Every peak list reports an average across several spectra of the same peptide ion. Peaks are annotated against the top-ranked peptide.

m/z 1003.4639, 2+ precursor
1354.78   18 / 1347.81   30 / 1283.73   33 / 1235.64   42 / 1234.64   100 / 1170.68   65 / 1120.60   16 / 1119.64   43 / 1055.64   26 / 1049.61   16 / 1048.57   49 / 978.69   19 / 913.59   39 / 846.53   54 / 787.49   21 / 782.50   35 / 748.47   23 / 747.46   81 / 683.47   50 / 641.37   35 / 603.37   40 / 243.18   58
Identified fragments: [(747.46, "y7"), (846.53, "y8 +V"), (1048.57, "y10 +AM"), (1119.64, "y11 +A"), (1234.64, "y12 +D"), (1347.81, "y13 +I"), (641.37, "b6-18"), (748.47, "y7 13C"), (1049.61, "y10 13C"), (1120.60, "y11 13C"), (1235.64, "y12 13C")]
Suggested sequence: TENQDAIDAAMVGM(+15.99)LADPK (prob. 0.90)
Mods: oxidation on M14 | Theoretical neutral mass: 2004.9132 Da | Share of listed intensity explained: 55% | Bond coverage: 6 of 18 | Order not shown by the fragments: T1-A6, A10-M11, G13-K19

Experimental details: Sample origin: Zea mays. Fragmentation method: HCD. The fragment scans are low resolution (about ±0.5 m/z).